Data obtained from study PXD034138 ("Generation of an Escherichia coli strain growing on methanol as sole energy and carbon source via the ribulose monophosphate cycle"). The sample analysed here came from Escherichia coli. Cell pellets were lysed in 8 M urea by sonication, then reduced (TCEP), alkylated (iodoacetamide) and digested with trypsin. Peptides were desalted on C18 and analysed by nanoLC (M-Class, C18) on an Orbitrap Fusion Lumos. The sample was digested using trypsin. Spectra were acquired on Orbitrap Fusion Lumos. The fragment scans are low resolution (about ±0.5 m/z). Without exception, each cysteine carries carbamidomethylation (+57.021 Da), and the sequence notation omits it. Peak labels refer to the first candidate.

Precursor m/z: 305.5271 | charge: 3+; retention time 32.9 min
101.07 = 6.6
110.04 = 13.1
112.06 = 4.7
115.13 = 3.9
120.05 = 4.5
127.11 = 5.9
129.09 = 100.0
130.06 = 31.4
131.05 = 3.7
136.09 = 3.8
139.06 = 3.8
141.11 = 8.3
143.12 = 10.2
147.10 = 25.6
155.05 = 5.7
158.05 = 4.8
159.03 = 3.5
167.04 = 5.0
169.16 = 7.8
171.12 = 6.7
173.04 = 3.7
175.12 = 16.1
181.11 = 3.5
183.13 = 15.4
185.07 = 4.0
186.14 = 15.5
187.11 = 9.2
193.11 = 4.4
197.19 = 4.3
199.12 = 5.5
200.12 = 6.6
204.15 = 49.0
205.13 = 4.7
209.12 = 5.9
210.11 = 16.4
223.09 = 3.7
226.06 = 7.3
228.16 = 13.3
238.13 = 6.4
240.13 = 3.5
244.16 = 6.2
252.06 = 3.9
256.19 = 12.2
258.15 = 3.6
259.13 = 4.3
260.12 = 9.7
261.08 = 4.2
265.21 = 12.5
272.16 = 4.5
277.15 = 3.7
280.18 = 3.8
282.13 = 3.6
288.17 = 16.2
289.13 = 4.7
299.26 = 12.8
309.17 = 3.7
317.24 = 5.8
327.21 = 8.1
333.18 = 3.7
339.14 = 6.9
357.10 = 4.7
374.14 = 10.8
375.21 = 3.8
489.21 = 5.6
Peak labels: y1 147.10; b2 228.16; b3 327.21; y1-H2O 129.09; b2-H2O 210.11; a3 299.26
Call: KVVADAIAK - very likely, 85%
PTMs: none; Molecular formula: C41H75N11O12; Precursor mass error: -0.2 ppm; Matched intensity: 29%; Protein: Pyruvate dehydrogenase E1 component (aceE, P0AFG9); Residues: 866-874; Neutral mass: 913.559 Da; Stretches of unproven order: K1-V2, A4-A8